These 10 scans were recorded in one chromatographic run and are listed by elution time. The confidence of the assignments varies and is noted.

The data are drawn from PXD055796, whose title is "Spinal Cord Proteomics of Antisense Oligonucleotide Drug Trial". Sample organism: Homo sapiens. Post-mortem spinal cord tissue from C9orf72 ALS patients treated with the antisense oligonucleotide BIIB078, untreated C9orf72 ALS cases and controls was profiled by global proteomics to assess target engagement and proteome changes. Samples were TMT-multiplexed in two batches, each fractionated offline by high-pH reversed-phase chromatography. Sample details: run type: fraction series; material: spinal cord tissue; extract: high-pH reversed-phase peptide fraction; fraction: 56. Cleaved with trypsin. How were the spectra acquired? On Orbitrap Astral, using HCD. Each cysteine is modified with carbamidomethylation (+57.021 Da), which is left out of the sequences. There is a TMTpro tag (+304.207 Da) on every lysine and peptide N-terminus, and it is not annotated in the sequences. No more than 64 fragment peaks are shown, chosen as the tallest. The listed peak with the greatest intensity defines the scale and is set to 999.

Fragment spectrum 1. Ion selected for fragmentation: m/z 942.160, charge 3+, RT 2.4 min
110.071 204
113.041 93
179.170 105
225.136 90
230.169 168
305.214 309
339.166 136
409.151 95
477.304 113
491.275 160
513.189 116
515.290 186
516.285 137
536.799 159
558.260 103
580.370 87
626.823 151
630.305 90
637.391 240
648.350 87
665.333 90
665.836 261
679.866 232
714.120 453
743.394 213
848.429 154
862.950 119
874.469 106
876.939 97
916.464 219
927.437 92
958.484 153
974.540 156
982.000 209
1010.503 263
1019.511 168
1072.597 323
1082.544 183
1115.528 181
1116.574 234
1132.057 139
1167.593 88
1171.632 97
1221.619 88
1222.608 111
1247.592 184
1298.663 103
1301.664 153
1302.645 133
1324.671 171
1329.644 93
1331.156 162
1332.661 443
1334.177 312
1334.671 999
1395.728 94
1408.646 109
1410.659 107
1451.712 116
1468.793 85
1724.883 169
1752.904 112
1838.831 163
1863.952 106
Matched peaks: 580.370 (y_2); 637.391 (y_3); 1072.597 (y_8); 536.799 (y_8^2); 1167.593 (y_22^2); 491.275 (b_2); 874.469 (b_7); 665.333 (b_11^2); 743.394 (b_13^2); 848.429 (b_15^2); 1752.904 (b_16); 876.939 (b_16^2); 982.000 (b_18^2); 1010.503 (b_19^2); 916.464 (b_17-H2O^2); 1724.883 (a_16); 339.166 (P[Oxidation]GPA internal); 305.214 (intact tag)
Proposed peptide: GETGPAGRP[Oxidation]GEVGPP[Oxidation]GPP[Oxidation]GPAGEK
Conf.: 35%
Not ruled out: nothing close

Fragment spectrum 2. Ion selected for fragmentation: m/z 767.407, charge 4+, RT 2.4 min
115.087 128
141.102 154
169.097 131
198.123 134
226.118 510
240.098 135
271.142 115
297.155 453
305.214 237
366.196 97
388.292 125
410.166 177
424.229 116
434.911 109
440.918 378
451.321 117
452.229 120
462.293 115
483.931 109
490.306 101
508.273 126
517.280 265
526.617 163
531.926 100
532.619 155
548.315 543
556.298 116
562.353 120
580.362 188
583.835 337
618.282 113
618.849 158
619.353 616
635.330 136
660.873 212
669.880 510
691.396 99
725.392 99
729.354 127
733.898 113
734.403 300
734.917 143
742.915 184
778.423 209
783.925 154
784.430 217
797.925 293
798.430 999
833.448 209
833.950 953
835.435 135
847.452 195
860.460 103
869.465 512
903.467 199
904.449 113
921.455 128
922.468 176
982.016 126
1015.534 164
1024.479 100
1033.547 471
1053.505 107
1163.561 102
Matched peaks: 451.321 (y_1); 580.362 (y_2); 691.396 (y_3); 778.423 (y_4); 1033.547 (y_7); 517.280 (y_7^2); 462.293 (b_3^2); 548.315 (b_5^2); 583.835 (b_6^2); 619.353 (b_7^2); 669.880 (b_8^2); 734.403 (b_9^2); 798.430 (b_10^2); 833.950 (b_11^2); 869.465 (b_12^2); 982.016 (b_14^2); 562.353 (y_2-H2O); 847.452 (y_5-H2O); 424.229 (y_5-H2O^2); 1015.534 (y_7-H2O); 508.273 (y_7-H2O^2); 660.873 (b_8-H2O^2); 725.392 (b_9-H2O^2); 860.460 (b_12-H2O^2); 141.102 (AP-CO internal); 169.097 (AP internal); 198.123 (PQ-CO internal); 226.118 (PQ internal); 271.142 (QAA internal); 297.155 (APQ internal); 305.214 (intact tag)
Proposed peptide: KGEGDAATEQAAPQAPASSE[Dehydrated]EK
Conf.: 45%
Not ruled out: KGEGDAATEQAAPQAPASS[Dehydrated]EEK, 35%; KGEGDAATEQAAPQAPASSEE[Dehydrated]K, 5%

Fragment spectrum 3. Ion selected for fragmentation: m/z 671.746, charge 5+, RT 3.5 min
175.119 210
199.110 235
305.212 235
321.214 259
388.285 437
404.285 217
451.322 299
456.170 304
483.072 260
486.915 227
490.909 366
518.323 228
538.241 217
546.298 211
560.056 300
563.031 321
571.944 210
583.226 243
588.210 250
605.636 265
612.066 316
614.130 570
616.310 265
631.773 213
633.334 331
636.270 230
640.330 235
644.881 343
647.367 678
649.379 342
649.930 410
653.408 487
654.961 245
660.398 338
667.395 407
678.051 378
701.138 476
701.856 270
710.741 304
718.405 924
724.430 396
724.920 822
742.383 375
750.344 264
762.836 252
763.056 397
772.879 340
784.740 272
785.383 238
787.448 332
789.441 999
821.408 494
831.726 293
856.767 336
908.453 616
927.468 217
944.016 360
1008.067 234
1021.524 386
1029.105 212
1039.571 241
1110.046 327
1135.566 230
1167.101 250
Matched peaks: 175.119 (y_1); 546.298 (y_5); 633.334 (y_6); 821.408 (y_8); 908.453 (y_9); 1021.524 (y_10); 1135.566 (y_12); 404.285 (b_1); 518.323 (b_2); 647.367 (b_3); 718.405 (b_4); 789.441 (b_5); 724.430 (b_8^2); 1167.101 (b_18^2); 616.310 (y_6-NH3); 456.170 (PQDD internal); 305.212 (intact tag)
Proposed peptide: VNEAAPEKPQDDSGTAGGISSTSASVNR at M+1
Conf.: 90%
Not ruled out: nothing close
Calculated mass: 3352.6992 Da
Cleavages seen: 13 of 27
Stretches of unproven order: P6-K8, P9-A16, S21-T22, A24-N27

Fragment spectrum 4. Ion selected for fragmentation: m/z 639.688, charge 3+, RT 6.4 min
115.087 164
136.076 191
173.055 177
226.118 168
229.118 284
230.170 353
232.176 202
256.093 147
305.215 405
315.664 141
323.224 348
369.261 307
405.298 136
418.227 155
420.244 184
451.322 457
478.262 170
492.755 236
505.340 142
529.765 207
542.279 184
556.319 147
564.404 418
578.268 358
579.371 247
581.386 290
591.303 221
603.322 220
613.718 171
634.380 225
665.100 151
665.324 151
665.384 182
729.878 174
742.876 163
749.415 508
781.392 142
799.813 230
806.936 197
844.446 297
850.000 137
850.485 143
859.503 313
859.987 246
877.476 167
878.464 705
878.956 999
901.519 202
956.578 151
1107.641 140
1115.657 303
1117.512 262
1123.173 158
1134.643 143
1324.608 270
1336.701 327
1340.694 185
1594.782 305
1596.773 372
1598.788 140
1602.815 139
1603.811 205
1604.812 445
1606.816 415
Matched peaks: 451.322 (y_1); 564.404 (y_2); 956.578 (y_6); 749.415 (y_11^2); 420.244 (b_1); 591.303 (b_3); 305.215 (intact tag)
Proposed peptide: DGNIQEGDVVLK plus a sodium ion in place of a proton (+21.982 Da), site not determined
Conf.: 40%
Not ruled out: nothing close

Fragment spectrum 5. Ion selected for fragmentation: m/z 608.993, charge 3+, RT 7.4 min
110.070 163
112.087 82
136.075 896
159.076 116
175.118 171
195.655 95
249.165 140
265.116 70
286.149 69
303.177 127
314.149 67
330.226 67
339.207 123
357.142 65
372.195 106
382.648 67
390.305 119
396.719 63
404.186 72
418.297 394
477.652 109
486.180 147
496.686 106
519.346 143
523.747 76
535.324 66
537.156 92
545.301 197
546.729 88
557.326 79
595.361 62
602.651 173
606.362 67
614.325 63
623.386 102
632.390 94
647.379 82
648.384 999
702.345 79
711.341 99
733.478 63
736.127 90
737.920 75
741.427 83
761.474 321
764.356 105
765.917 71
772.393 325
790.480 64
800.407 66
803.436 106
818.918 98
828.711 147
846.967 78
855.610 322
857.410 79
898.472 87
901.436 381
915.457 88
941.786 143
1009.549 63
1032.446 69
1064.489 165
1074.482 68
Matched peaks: 175.118 (y_1); 303.177 (y_2); 545.301 (y_4); 614.325 (y_5); 772.393 (y_7); 901.436 (y_8); 1064.489 (y_9); 418.297 (b_1); 519.346 (b_2); 648.384 (b_3); 761.474 (b_4); 286.149 (y_2-NH3); 523.747 (y_9-H2O^2); 390.305 (a_1); 733.478 (a_4); 159.076 (GT internal); 357.142 (EGTS[Dehydrated] internal); 112.087 (immonium R-NH3); 136.075 (immonium Y)
Proposed peptide: ITEIYEGTS[Dehydrated]EIQR
Conf.: 70%
Not ruled out: ITEIYEGT[Dehydrated]SEIQR, 15%

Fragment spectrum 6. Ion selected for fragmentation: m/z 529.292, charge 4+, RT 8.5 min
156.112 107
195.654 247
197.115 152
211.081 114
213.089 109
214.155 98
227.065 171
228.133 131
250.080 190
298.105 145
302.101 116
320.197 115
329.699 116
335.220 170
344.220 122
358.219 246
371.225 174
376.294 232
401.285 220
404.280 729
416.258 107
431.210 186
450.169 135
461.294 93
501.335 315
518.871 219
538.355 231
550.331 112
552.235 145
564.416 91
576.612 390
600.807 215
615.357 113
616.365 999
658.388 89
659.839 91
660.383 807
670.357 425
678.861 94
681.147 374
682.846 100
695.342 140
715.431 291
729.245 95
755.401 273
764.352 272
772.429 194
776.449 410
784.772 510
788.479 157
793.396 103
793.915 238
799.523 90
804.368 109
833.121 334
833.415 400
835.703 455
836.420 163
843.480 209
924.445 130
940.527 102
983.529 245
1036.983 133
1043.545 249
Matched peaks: 416.258 (y_3); 658.388 (y_5); 329.699 (y_5^2); 772.429 (y_6); 843.480 (y_7); 404.280 (b_1); 501.335 (b_2); 616.365 (b_3); 715.431 (b_4); 793.396 (b_12^2); 755.401 (y_6-NH3); 376.294 (a_1)
Proposed peptide: VPDVQ[Deamidated]DGVRANELQLR
Conf.: 80%
Not ruled out: VPDVQDGVRAN[Deamidated]ELQLR, 5%

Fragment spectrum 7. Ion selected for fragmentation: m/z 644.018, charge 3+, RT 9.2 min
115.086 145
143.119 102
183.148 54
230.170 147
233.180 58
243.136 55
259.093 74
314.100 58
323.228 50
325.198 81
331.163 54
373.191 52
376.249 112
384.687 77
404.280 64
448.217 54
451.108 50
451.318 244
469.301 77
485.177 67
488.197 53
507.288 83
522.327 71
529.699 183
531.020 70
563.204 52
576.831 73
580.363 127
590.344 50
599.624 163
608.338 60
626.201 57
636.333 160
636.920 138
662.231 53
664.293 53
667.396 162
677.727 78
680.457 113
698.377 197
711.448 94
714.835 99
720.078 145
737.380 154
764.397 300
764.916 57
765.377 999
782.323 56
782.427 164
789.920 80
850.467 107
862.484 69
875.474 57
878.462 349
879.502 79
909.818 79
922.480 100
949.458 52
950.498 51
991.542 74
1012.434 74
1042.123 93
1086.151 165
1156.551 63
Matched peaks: 451.318 (y_1); 580.363 (y_2); 667.396 (y_3); 782.427 (y_4); 376.249 (b_1); 507.288 (b_2); 636.333 (b_3); 765.377 (b_4); 878.462 (b_5); 991.542 (b_6); 325.198 (y_3-H2O^2); 764.397 (y_4-H2O); 608.338 (a_3); 737.380 (a_4); 850.467 (a_5); 259.093 (EE internal)
Proposed peptide: AMEEILRDSEK at M+1
Conf.: 90%
Not ruled out: nothing close
Calculated mass: 1928.0534 Da
Cleavages seen: 10 of 10
Stretches of unproven order: none

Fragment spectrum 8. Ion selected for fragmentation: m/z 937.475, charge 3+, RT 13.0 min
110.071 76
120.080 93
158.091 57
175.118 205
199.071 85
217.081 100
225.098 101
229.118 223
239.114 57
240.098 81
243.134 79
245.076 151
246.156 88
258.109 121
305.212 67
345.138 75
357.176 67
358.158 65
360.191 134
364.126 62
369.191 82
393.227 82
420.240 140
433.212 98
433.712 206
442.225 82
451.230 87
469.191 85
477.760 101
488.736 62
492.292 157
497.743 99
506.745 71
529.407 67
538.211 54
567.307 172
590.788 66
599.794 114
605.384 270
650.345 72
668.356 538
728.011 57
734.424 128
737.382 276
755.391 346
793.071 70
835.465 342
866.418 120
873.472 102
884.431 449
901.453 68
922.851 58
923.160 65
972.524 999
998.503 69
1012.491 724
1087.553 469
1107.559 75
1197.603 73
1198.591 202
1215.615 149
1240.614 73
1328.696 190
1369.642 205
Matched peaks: 175.118 (y_1); 246.156 (y_2); 393.227 (y_3); 492.292 (y_4); 605.384 (y_5); 734.424 (y_6); 835.465 (y_7); 972.524 (y_8); 1087.553 (y_9); 1215.615 (y_10); 1328.696 (y_11); 420.240 (b_1); 567.307 (b_2); 668.356 (b_3); 755.391 (b_4); 884.431 (b_5); 1012.491 (b_6); 1240.614 (b_8); 1369.642 (b_9); 158.091 (y_1-NH3); 477.760 (y_8-H2O^2); 1197.603 (y_10-H2O); 1198.591 (y_10-NH3); 599.794 (y_10-NH3^2); 650.345 (b_3-H2O); 737.382 (b_4-H2O); 866.418 (b_5-H2O); 1107.559 (b_7-H2O); 199.071 (SE-H2O internal); 217.081 (SE internal); 229.118 (ID internal); 239.114 (HT internal); 240.098 (EQ-H2O internal); 243.134 (EI internal); 245.076 (DE internal); 258.109 (EQ internal); 345.138 (SEQ internal); 357.176 (QID internal); 358.158 (IDE internal); 110.071 (immonium H); 120.080 (immonium F); 305.212 (intact tag)
Proposed peptide: DFTSEQIDEILQN[Deamidated]HTEIVFAR
Conf.: 90%
Not ruled out: nothing close
Calculated mass: 2809.4095 Da
Cleavages seen: 19 of 20
Stretches of unproven order: I7-D8

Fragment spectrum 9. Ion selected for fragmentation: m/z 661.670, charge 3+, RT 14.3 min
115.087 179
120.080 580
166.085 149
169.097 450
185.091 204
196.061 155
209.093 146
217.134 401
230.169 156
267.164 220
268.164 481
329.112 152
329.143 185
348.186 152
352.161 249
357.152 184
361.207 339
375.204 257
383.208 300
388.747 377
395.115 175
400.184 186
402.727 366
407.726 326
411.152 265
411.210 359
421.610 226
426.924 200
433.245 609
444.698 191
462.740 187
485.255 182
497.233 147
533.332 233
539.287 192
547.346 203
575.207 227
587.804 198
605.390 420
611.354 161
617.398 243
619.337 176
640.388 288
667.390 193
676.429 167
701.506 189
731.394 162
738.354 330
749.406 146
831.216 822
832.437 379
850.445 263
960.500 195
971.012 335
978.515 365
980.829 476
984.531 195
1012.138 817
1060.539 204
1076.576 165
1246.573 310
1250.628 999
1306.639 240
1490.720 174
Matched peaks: 166.085 (y_1); 433.245 (y_4); 533.332 (b_2); 749.406 (b_4); 850.445 (b_5); 978.515 (b_6); 1306.639 (b_10); 731.394 (b_4-H2O); 832.437 (b_5-H2O); 960.500 (b_6-H2O); 1060.539 (b_7-NH3); 120.080 (immonium F)
Proposed peptide: VEESTQVGGDPFPAVF
Conf.: 90%
Not ruled out: nothing close
Calculated mass: 1981.9958 Da
Cleavages seen: 7 of 15
Stretches of unproven order: V1-E2, E3-S4, V7-D10, P11-F12, P13-V15

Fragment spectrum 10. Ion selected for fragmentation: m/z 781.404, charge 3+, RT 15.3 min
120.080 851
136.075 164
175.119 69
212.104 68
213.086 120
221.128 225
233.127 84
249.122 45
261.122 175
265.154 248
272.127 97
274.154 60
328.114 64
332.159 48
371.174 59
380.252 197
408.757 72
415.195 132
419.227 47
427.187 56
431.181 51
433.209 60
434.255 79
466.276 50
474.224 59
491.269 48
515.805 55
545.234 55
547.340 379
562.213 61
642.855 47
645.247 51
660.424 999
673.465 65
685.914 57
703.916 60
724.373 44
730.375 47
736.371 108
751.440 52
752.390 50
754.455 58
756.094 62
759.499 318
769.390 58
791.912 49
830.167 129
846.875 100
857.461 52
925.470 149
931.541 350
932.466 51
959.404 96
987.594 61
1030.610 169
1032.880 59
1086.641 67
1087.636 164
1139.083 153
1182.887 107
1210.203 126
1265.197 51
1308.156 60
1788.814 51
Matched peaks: 265.154 (y_2); 434.255 (b_1); 547.340 (b_2); 660.424 (b_3); 759.499 (b_4); 931.541 (b_6); 1030.610 (b_7); 1087.636 (b_8); 419.227 (y_4-H2O); 213.086 (DP internal); 221.128 (TF-CO internal); 233.127 (PY-CO internal); 249.122 (TF internal); 261.122 (PY internal); 328.114 (DDP internal); 332.159 (PYA internal); 433.209 (PYAT internal); 120.080 (immonium F); 136.075 (immonium Y)
Proposed peptide: EILVGDVGQTVDDPYATFV
Conf.: 90%
Not ruled out: nothing close
Calculated mass: 2341.2014 Da
Cleavages seen: 8 of 18
Stretches of unproven order: G5-D6, Q9-T17, F18-V19